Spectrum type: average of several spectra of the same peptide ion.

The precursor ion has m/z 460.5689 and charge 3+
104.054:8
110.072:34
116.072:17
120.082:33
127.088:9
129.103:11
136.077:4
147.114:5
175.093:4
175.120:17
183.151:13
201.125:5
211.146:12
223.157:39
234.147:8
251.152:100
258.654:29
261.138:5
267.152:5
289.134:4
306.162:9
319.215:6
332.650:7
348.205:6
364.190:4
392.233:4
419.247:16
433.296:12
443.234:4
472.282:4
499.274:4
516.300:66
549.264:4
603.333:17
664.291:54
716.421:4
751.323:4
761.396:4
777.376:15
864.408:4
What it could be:
1. MRNFDLSPLMR 99%
Formula: C59H98N18O16S2
Calculated mass: 1378.6850 Da
Share of listed intensity explained: 52%
Bonds covered: 7 of 10
Protein: Small heat shock protein IbpB (ibpB, P0C058)
Location: 1-11
Taxon: Escherichia coli
Residues whose order the peaks leave open: M1-F4
Ion assignments: 175.12 -> y1 +R, 306.16 -> y2 +M, 419.25 -> y3 +L, 516.30 -> y4 +P, 258.65 -> y4(2+), 603.33 -> y5 +S, 716.42 -> y6 +L, 549.26 -> b4, 664.29 -> b5 +D, 332.65 -> b5(2+), 777.38 -> b6 +L, 864.41 -> b7 +S, 289.13 -> y2-NH3, 499.27 -> y4-NH3, 183.15 -> int PL-CO, 201.13 -> int LS, 211.15 -> int PL, 104.05 -> Imm-M, 120.08 -> Imm-F

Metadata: Species sampled: Escherichia coli. Ions fragmented via HCD.